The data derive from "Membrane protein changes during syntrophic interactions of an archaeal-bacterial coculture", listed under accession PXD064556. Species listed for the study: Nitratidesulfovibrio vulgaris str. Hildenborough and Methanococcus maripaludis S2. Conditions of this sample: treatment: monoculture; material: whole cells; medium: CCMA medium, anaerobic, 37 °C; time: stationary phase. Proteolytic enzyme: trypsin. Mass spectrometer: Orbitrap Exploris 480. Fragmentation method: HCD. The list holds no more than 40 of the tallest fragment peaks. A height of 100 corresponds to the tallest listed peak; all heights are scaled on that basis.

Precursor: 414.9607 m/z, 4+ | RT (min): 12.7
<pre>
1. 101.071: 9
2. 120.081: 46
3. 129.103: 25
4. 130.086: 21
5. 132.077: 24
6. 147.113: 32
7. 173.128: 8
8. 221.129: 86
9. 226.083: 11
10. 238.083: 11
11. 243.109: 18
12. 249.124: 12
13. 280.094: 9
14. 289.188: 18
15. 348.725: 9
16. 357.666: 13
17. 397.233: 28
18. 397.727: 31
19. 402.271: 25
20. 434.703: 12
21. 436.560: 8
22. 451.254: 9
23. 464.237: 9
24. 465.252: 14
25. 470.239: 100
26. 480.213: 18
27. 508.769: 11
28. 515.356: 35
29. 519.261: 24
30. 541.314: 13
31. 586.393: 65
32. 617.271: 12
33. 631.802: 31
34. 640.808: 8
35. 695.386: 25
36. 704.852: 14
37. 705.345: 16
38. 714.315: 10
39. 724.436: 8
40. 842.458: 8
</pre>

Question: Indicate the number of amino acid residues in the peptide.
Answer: Number of residues: 15.

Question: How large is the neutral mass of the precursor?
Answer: 1655.814 Da [(m/z − 1.00728) × 4].

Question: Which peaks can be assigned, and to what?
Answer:
mz,ion
147.113,y1 +K
480.213,y4 +SMD
617.271,y5 +H
357.666,y6++ +P
434.703,y8++ +PG
436.560,y12+++
704.852,y13++ +T
470.239,y13+++
519.261,y14+++ +F
249.124,b2 +TF
129.103,y1-H2O
130.086,y1-NH3
221.129,a2
120.081,F immonium

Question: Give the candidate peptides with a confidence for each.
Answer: TFTVRPSPGPHSMDK
Probability: 0.99

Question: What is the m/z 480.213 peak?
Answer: Peak m/z 480.213 -> y4: the last 4 residues (SMDK), charge 1+.

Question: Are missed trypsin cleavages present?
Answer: No missed sites.

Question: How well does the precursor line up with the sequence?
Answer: Calculated m/z: 414.9595; error: +2.8 ppm.